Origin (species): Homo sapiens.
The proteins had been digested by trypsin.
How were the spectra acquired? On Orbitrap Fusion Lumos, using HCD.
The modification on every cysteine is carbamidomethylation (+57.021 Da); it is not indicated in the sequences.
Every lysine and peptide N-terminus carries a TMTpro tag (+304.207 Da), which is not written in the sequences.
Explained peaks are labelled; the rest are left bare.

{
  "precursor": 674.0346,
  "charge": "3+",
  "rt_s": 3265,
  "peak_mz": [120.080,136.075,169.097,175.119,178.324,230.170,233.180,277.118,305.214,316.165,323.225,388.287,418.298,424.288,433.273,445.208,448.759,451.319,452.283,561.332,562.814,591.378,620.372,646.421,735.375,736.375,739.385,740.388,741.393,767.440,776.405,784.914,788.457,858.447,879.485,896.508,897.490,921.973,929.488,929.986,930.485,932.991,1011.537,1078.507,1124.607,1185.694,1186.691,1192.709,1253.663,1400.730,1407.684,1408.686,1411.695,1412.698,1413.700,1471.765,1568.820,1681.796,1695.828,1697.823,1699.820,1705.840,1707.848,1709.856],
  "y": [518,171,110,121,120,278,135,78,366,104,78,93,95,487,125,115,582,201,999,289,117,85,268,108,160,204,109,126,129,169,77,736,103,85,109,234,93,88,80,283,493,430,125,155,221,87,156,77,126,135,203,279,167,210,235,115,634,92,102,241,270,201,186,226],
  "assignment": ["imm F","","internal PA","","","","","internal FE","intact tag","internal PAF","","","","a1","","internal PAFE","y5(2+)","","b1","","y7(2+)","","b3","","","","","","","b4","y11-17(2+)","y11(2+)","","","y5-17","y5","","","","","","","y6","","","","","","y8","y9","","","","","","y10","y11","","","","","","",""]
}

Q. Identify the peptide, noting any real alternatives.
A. FPAFELDSSKRD
Match confidence: firm, 99%

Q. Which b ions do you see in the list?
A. b1, b3 and b4.

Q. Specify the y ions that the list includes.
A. y5, y6, y7, y8, y9, y10 and y11.

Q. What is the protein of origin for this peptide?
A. LanC-like protein 2 (LANCL2, Q9NS86), residues 439 to 450.

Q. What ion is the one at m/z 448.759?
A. At m/z 448.759 the ion is y5(2+), which denotes the last 5 residues (SSKRD), charge 2+.